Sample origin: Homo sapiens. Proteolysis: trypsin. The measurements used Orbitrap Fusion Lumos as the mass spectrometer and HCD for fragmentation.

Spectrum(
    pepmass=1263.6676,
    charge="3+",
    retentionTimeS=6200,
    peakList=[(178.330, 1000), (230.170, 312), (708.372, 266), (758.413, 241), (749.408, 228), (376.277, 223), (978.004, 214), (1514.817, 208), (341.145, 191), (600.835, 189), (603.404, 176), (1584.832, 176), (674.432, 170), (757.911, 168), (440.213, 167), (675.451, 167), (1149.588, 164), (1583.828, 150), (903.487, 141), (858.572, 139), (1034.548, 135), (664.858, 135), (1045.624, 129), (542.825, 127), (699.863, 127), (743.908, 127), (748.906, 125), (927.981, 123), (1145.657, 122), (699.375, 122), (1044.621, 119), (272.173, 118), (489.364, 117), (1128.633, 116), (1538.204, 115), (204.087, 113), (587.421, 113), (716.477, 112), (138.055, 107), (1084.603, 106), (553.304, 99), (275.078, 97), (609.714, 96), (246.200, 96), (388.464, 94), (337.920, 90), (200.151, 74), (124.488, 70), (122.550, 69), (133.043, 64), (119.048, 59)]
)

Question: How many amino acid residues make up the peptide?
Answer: Residue count: 29.

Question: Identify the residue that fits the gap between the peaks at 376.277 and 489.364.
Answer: The separation is 113.087, consistent with leucine or isoleucine (L/I) at residue mass 113.084.

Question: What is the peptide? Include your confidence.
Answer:
#1 [TMT6plex]-K[TMT6plex]EPVGDDESVPENVLSFDDLTADALANLK[TMT6plex] - 99%

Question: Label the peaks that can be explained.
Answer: intact tag (230.170), PEN internal (341.145), y1 (376.277), VPEN internal (440.213), y2 (489.364), b6(2+) (542.825), b1 (587.421), y3 (603.404), b8(2+) (664.858), y4 (674.432), b9-H2O(2+) (699.375), b9-NH3(2+) (699.863), b9(2+) (708.372), b2 (716.477), b10-H2O(2+) (748.906), b10-NH3(2+) (749.408), b10(2+) (757.911), b10(2+)+i (758.413), y6 (858.572), b13(2+) (927.981), y8 (1044.621), y8+i (1045.624), y9-NH3 (1128.633), y9 (1145.657), b10 (1514.817), b26-H2O(2+) (1584.832)

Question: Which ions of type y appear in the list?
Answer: y1, y2, y3, y4, y6, y8 and y9.

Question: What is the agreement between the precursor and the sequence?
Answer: Referenced to the computed m/z of 1263.6731, the error is -4.4 ppm.

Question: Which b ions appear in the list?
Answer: b1, b2, b6, b8, b9, b10 and b13.

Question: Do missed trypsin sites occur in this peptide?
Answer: 1, located after K1.